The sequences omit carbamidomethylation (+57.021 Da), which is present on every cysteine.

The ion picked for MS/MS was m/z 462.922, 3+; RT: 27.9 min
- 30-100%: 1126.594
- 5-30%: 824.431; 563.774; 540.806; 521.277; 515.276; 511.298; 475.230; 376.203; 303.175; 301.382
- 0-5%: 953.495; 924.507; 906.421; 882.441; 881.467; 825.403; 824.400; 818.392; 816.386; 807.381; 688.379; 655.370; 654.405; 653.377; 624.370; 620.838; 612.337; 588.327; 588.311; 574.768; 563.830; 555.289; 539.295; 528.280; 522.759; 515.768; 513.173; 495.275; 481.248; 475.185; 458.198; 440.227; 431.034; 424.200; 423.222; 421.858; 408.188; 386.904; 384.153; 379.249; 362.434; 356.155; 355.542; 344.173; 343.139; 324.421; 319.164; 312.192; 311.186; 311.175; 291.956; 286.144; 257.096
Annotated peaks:
303.175 y3 +GAR
475.230 y5 +GD
588.311 y6 +L
515.276 y10++
1126.594 y11 +P
376.203 y11+++
458.198 y5-NH3
286.144 y6-NH3++
555.289 y11-NH3++
311.186 int(PGR)
440.227 int(PGRE)
539.295 int(PGREV)
ID: FLPGREVLGDGAR
Confidence: highly likely, 90%
Mods: none
Molecular formula: C61H99N19O18
Theoretical neutral mass: 1385.7415 Da
Share of listed intensity explained: 54%
Backbone bonds with an ion: 5 of 12
Source protein: Mitochondrial-type Fe-S cluster assembly protein NFU (CCNA_00060, A0A0H3C5V1)
Protein's organism: Caulobacter vibrioides
Residues whose order the peaks leave open: F1-L2, G4-V7, G9-D10, G11-R13

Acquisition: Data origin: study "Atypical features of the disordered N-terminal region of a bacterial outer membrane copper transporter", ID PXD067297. Sample organism: Caulobacter vibrioides NA1000. Sample details: strain: NA1000; medium: PYE. Protease for the digest: trypsin. Acquisition instrument: timsTOF Pro.